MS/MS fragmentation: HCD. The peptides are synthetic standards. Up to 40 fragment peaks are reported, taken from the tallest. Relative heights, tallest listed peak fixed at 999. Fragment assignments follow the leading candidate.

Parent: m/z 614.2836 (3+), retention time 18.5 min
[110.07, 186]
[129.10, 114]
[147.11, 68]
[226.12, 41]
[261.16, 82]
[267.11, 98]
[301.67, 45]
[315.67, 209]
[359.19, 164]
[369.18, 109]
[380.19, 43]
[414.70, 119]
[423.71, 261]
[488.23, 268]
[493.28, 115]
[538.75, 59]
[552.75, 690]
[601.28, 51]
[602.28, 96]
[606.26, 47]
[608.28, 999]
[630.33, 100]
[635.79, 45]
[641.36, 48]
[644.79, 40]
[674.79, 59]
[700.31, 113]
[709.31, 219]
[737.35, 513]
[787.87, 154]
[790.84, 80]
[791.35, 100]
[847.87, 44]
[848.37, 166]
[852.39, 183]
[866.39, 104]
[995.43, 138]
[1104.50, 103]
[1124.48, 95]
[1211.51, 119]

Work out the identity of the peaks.
608.28 = precursor-H2O+++ | 552.75 = b9++ | 737.35 = y6 | 488.23 = b8++ | 423.71 = b7++ | 709.31 = b12++ | 315.67 = b5++ | 110.07 = imm H | 852.39 = y14++ | 359.19 = b6++ | 787.87 = y13++ | 995.43 = y8 | 1211.51 = y10 | 414.70 = b7-H2O++ | 493.28 = b4 | 129.10 = y1-H2O | 700.31 = b12-H2O++ | 369.18 = y6++ | 866.39 = y7 | 1104.50 = b9 | 791.35 = b13++ isotope | 630.33 = b5 | 267.11 = b2 | 1124.48 = y9 | 261.16 = y2 | 790.84 = b13++ | 147.11 = y1 | 674.79 = y11++ | 601.28 = b10++ | 606.26 = y10++ | 635.79 = b11-H2O++ | 847.87 = b14++ | 380.19 = b3 | 644.79 = b11++

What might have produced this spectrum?
HEIIHSEEEPSEYNK [99%]

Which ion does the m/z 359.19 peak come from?
m/z 359.19 = b6++; the first 6 residues (HEIIHS), charge 2+.

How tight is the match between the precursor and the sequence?
Since the calculated m/z is 614.2831, the error works out to +0.8 ppm.

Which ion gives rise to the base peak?
The peak at m/z 608.28 belongs to precursor-H2O+++, i.e. the whole peptide after loss of water.

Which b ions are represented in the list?
b2, b3, b4, b5, b6, b7, b8, b9, b10, b11, b12, b13 and b14.